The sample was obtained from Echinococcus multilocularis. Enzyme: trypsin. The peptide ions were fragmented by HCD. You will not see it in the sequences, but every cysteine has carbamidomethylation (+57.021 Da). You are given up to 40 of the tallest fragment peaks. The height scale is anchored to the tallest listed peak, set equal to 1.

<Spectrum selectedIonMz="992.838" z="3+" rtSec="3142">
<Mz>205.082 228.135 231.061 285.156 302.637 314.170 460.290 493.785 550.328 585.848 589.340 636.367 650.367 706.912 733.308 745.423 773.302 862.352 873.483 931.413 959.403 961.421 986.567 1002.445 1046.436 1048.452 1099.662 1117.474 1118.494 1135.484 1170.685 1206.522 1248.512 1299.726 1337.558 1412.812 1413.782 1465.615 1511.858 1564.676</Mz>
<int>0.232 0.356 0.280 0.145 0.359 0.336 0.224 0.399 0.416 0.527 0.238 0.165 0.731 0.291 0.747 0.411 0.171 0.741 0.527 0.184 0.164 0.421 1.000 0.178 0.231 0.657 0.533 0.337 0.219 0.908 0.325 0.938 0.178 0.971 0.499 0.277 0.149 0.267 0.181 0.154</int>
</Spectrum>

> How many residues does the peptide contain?
Number of residues: 27.

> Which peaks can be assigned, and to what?
986.567 -> b9, 1299.726 -> b12, 1206.522 -> y11, 1135.484 -> y10, 733.308 -> y6, 862.352 -> y7, 650.367 -> b12²⁺, 1048.452 -> y9, 585.848 -> b11²⁺, 873.483 -> b8, 1337.558 -> y12, 961.421 -> y8, 550.328 -> b10²⁺, 745.423 -> b7, 493.785 -> b9²⁺, 228.135 -> internal-VQ, 1117.474 -> y10-H2O, 314.170 -> internal-LAE, 1170.685 -> b11, 706.912 -> b13²⁺, 231.061 -> internal-DD, 1412.812 -> b13, 1465.615 -> y13, 589.340 -> b5, 205.082 -> y2, 460.290 -> b4, 1564.676 -> y14, 285.156 -> internal-GVQ

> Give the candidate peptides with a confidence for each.
KAFLEGVQILAEIVQMASSVERQEDDA, high, 99%

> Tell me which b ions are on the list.
b4, b5, b7, b8, b9, b10, b11, b12 and b13.